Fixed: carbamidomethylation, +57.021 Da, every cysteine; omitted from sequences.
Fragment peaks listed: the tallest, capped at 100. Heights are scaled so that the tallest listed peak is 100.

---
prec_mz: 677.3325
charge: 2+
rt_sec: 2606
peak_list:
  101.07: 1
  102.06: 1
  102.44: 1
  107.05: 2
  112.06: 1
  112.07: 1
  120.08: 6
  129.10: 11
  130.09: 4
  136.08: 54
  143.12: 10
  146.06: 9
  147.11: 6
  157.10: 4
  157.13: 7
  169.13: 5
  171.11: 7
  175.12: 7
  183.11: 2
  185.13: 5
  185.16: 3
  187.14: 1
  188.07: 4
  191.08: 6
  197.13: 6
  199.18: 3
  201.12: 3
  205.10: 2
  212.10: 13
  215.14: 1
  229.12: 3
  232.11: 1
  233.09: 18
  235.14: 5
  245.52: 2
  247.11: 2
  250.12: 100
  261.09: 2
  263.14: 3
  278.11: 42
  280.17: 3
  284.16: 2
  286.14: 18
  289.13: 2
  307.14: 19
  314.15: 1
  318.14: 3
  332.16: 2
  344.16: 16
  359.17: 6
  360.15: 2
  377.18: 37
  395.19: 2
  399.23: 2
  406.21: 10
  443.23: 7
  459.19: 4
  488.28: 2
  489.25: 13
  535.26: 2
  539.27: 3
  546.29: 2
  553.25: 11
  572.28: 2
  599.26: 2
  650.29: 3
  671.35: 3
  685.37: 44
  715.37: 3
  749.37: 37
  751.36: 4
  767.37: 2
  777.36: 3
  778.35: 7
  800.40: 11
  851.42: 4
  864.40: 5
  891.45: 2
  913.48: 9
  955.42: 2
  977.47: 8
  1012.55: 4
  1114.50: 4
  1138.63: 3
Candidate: NYVLDPVM[Oxidation]VCK (confident, 99%)
Elemental formula: C59H96N14O18S2
Monoisotopic mass: 1352.6468 Da
Precursor error: +2.7 ppm
Explained intensity: 70%
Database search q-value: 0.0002
Protein: pyridoxal kinase (thiD, S6A379)
Protein positions: 101-111
Observed mass: 1352.650 Da
Ion assignments: {"129.10": "y1-H2O", "130.09": "y1-NH3", "136.08": "immonium Y", "147.11": "y1", "169.13": "PV-CO internal", "197.13": "PV internal", "201.12": "LD-CO internal", "229.12": "LD internal", "235.14": "YV-CO internal", "247.11": "VM[Oxidation] internal", "250.12": "a2", "261.09": "b2-NH3", "263.14": "YV internal", "278.11": "b2", "307.14": "y2", "318.14": "y5-NH3^2+", "344.16": "PVM[Oxidation] internal", "359.17": "b3-H2O", "360.15": "b3-NH3", "377.18": "b3", "406.21": "y3", "443.23": "PVM[Oxidation]V internal", "459.19": "DPVM[Oxidation] internal", "489.25": "y8^2+", "553.25": "y4", "685.37": "y6-CH4SO", "749.37": "y6", "800.40": "y7-CH4SO", "864.40": "y7", "913.48": "y8-CH4SO", "977.47": "y8", "1012.55": "y9-CH4SO"}

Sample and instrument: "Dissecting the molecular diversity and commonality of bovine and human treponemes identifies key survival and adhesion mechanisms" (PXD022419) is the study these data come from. Digestion: trypsin. Data were collected on Q Exactive.